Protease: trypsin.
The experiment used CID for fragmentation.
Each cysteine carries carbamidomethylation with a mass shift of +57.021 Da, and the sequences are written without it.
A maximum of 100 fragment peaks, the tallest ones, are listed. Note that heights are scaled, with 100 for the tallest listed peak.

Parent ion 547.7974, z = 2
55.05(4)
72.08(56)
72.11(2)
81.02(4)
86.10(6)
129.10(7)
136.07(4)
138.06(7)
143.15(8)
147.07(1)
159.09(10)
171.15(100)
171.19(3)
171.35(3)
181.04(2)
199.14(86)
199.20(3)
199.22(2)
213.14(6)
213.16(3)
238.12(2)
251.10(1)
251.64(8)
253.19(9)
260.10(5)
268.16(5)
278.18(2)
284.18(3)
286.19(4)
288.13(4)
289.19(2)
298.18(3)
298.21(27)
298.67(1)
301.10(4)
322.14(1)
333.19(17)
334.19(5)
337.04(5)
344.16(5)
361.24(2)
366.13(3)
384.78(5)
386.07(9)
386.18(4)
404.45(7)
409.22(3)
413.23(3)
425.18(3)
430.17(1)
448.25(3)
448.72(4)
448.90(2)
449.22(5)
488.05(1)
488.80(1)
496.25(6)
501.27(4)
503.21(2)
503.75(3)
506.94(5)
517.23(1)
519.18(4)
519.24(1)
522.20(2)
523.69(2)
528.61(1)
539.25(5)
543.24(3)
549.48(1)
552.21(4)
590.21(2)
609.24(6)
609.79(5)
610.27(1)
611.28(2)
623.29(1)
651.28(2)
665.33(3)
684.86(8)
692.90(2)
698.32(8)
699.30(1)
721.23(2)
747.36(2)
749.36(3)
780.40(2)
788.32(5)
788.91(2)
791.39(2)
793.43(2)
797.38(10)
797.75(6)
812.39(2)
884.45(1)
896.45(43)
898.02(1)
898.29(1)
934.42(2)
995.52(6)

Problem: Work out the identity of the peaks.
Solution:
72.08: V immonium
129.10: y1-H2O
136.07: Y immonium
171.15: a2
199.14: b2
298.21: b3
333.19: y2
366.13: internal SDY
448.72: y7^2
496.25: y3
552.21: internal SDYW
611.28: y4
698.32: y5
797.38: y6
896.45: y7
995.52: y8

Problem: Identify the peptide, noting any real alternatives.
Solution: VVVVSDYWK
ID confidence: almost certain

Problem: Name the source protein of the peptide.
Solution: Glycosyltransferase (E6P09_00945, A0A4P8P058), residues 130 to 138 (other genes whose proteins hold it: 2).